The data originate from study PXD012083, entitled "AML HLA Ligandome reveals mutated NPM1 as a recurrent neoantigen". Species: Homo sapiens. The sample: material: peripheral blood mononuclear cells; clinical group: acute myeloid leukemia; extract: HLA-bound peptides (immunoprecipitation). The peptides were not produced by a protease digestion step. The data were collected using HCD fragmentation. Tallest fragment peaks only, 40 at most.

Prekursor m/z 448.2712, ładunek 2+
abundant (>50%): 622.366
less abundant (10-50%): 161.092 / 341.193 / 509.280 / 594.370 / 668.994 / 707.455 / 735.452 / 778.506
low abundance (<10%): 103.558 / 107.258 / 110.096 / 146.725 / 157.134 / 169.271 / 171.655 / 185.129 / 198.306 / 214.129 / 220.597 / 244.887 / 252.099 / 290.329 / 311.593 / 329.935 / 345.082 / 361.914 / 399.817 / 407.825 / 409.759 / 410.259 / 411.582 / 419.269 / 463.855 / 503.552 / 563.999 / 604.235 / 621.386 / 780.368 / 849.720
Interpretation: [Acetyl]-ARAAPLLAA
ID confidence: very likely, 95%
Modified residues: acetylation on the N-terminus | Calculated mass: 894.5287 Da | Matched intensity: 61% | Bond coverage: 4 of 8 | Protein: Prenylcysteine oxidase 1-like (PCYOX1L, Q8NBM8) | Protein's organism: Homo sapiens | Measured neutral mass: 894.528 Da | Order taken from the database: A1-A3, A4-P5
Annotation: 622.366 b6 | 707.455 a7 | 594.370 a6 | 735.452 b7 | 161.092 y2 | 509.280 b5 | 341.193 b3 | 185.129 int. LA | 157.134 int. LA-CO